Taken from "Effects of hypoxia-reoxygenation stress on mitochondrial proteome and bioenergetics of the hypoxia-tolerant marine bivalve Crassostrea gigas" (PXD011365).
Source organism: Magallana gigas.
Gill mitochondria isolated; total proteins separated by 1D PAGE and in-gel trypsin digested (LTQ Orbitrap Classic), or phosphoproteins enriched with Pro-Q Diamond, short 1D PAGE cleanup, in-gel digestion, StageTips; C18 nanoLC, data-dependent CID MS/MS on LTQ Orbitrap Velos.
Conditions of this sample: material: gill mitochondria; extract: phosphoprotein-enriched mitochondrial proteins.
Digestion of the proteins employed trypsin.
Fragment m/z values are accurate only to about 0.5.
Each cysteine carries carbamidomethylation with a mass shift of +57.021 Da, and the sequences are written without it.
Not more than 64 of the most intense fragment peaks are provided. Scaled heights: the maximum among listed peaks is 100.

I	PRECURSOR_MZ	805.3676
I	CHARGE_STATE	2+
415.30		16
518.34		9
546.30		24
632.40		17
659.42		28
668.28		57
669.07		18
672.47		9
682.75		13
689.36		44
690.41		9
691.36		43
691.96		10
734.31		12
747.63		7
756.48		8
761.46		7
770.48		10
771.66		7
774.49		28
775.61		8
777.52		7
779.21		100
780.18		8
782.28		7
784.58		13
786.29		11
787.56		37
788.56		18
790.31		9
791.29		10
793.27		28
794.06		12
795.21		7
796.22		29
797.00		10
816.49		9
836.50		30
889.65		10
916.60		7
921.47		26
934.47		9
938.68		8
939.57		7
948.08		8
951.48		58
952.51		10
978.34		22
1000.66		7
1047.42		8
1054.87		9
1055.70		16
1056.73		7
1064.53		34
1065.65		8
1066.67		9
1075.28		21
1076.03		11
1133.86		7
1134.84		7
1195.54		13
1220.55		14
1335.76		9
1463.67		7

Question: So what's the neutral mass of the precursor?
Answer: 1608.721 Da; that is (m/z − 1.00728) times 2.

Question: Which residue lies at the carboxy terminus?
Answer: K, lysine.

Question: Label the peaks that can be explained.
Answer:
m/z 518.34: y4
m/z 632.40: y5
m/z 689.36: y6
m/z 836.50: y7
m/z 951.48: y8
m/z 1064.53: y9
m/z 1195.54: y10
m/z 691.36: y11^2+
m/z 415.30: b3
m/z 546.30: b4
m/z 659.42: b5
m/z 774.49: b6
m/z 921.47: b7
m/z 1220.55: b10
m/z 1463.67: b12
m/z 934.47: y8-NH3
m/z 1047.42: y9-NH3
m/z 756.48: b6-H2O
m/z 796.22: p-H2O^2+
m/z 690.41: y6 M+1
m/z 775.61: b6 M+1
m/z 952.51: y8 M+1
m/z 1065.65: y9 M+1

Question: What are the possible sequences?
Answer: DIWMLDFGNQNEK
Certainty: 99%

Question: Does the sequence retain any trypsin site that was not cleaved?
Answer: Count: 0.

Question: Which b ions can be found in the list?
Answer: b3, b4, b5, b6, b7, b10 and b12.